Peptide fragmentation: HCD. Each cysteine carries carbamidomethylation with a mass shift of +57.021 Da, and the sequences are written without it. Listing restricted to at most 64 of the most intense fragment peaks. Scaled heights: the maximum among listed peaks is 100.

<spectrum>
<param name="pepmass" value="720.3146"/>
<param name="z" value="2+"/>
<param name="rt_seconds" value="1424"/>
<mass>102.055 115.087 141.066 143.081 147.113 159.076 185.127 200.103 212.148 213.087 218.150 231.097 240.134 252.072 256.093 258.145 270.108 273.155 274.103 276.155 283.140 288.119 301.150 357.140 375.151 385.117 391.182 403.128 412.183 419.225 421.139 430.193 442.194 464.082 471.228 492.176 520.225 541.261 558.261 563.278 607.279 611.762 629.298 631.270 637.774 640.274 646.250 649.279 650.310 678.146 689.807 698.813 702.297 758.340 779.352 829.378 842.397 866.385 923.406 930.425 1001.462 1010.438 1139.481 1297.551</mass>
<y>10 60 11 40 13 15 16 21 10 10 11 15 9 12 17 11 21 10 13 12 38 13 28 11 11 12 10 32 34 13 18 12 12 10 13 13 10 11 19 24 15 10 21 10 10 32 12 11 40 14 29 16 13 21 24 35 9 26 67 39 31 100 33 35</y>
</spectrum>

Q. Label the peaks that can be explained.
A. y(1) 147.113; y(2) 218.150; y(4) 419.225; y(6) 563.278; y(7) 650.310; y(8) 779.352; y(9) 866.385; y(10) 923.406; y(11) 1010.438; y(12) 1139.481; y(14) 1297.551; y(14)++ 649.279; b(1) 143.081; b(2) 200.103; b(3) 301.150; b(4) 430.193; y(13)-H2O++ 611.762; y(14)-H2O++ 640.274; b(3)-H2O 283.140; b(4)-H2O 412.183; a(1) 115.087; a(3) 273.155; int GT-H2O 141.066; int GT 159.076; int TE-H2O 213.087; int TE 231.097; int ESG-H2O 256.093; int GTE-H2O 270.108; int ESG 274.103; int GTE 288.119; int GTES 375.151; imm. E 102.055

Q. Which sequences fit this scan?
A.
1. (carb)-VGTESGSESGSSNAK	near certain

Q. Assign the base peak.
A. The ion observed at m/z 1010.438 is y(11). It represents the last 11 residues (SGSESGSSNAK), charge 1+.